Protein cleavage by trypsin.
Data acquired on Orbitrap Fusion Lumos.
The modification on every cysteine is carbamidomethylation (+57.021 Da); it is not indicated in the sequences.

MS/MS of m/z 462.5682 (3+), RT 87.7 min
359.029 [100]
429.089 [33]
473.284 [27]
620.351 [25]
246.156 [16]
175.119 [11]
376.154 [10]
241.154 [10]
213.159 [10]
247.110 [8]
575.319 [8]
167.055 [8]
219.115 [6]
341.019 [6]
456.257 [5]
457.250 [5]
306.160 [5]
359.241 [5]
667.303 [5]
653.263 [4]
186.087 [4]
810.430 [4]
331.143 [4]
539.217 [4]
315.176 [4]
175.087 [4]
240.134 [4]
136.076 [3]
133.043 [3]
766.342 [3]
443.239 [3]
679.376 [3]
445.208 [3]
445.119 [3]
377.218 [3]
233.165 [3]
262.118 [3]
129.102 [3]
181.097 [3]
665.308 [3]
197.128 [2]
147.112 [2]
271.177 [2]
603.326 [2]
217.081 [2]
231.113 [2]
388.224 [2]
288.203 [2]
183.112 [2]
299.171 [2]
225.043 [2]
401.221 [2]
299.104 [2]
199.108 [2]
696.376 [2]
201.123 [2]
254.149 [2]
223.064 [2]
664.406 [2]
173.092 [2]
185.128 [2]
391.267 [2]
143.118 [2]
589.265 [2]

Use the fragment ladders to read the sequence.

Given a precursor m/z of 462.5682 and a charge of 3+, the neutral mass equals 1384.683 Da.

Stepping through the y ions from the C-terminus, beginning from water plus a proton (19.018):
y1 175.119: +156.101 = R
y2 288.203: +113.084 = L/I
y3 359.241: +71.038 = A
y4 473.284: +114.043 = N
y5 620.351: +147.067 = F
Difference between MH+ and the last y ion: 765.34 = unidentified residues

b ladder from the N-terminus, baseline proton = 1.007:
b2 247.110: +246.103 = tentatively M(+15.99) + V, order unknown
b3 376.154: +129.044 = E
b4 539.217: +163.063 = Y
b5 653.263: +114.046 = N
b6 766.342: +113.079 = L/I

Result: {246.103}EYNLFNALR, incomplete where a mass is shown. L stands for leucine or isoleucine, which have the same mass.

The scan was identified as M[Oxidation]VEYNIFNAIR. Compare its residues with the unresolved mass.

Gap 246.103 -> M[Oxidation]V (246.104)
Calculated mass 1384.681 Da; observed 1384.683 Da.

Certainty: high
Identified fragments: y1 175.119, y2 288.203, y3 359.241, y4 473.284, y5 620.351, b2 247.110, b3 376.154, b4 539.217, b5 653.263, b6 766.342, y2-NH3 271.177, y4-NH3 456.257, y5-NH3 603.326, b2-CH4SO 183.112, b5-CH4SO 589.265, a2 219.115, internal NAI 299.171, imm. Y 136.076